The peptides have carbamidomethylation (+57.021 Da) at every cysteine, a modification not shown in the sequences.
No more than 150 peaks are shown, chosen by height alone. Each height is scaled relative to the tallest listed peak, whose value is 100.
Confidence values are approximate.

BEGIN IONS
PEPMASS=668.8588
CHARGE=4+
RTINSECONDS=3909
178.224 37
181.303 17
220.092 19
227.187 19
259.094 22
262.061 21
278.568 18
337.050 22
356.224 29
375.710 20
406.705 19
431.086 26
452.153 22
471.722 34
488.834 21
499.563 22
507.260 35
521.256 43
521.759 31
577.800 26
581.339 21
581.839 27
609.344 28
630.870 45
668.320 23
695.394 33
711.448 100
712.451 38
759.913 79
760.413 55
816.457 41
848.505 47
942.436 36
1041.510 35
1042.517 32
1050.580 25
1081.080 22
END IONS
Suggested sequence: QRPQVW(+31.99)DVLEEVIAEHPVLLNR, tentative, 40%
Fragment annotation:
y6	711.448
y13 2+	759.913
y13 2+ M+1	760.413
y7	848.505
y11 2+	630.870
b8 2+	521.256
y14 2+	816.457
y6 M+1	712.451
b7	942.436
b8	1041.510
b7 2+	471.722
y12 2+	695.394
b8 M+1	1042.517
b8 2+ M+1	521.759
y6 2+	356.224
b5	609.344
y10 2+ M+1	581.839
b9 2+	577.800
int EE	259.094
y10 2+	581.339

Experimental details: Organism(s): Mycolicibacterium smegmatis. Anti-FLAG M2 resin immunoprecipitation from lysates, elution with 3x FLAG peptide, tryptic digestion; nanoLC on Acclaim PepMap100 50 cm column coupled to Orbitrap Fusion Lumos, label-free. Recorded for this sample: material: cells; genotype: CarD-FLAG; treatment: anhydrotetracycline induction; dose: 1 ng/mL anhydrotetracycline; time: stationary phase (24 h); medium: Middlebrook 7H9 with 0.2% glycerol and 0.05% Tween 80; extract: anti-FLAG immunoprecipitation eluate. The digestion used trypsin. Run on Orbitrap Fusion Lumos, fragmented with HCD.